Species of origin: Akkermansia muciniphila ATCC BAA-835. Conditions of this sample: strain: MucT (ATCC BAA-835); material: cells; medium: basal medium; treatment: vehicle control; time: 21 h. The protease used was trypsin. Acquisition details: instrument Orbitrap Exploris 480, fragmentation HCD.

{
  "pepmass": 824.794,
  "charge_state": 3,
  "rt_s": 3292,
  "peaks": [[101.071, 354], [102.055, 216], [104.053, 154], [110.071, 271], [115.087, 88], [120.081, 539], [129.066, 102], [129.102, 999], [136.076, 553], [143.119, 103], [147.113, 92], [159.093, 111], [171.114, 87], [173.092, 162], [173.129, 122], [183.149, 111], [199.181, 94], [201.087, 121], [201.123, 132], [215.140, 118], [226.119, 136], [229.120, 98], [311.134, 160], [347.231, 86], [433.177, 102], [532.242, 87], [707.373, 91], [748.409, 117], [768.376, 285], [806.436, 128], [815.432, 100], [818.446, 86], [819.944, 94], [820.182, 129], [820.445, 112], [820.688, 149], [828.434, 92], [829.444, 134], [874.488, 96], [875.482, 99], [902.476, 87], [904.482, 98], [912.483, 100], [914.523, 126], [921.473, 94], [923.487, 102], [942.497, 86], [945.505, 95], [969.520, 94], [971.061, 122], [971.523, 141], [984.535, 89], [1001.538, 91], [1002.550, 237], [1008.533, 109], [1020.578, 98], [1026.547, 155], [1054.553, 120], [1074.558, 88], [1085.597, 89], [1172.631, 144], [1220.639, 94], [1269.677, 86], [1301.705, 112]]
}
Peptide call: ATMEVILATKIEGLGAEADLVTVK
Probability correct: 0.90
Modified residues: none
Molecular formula: C109H190N26O36S
Monoisotopic mass: 2471.3557 Da
Bonds covered: 11 of 23
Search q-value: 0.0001
Protein's organism: Akkermansia muciniphila
Measured neutral mass: 2471.360 Da
Stretches of unproven order: A1-T2, M3-E4, L7-A8, T9-I11, G13-L14, G15-A16, E17-V21, T22-V23
Assigned peaks:
y1	147.113
y3	347.231
y8	874.488
y10	1002.550
y12	1172.631
y13	1301.705
y18 2+	914.523
y19 2+	971.061
b2	173.092
b4	433.177
b5	532.242
b8	829.444
y1-H2O	129.102
y4-NH3 2+	215.140
y10-H2O	984.535
b9-H2O	912.483
b21-H2O 2+	1054.553
immonium E	102.055
immonium M	104.053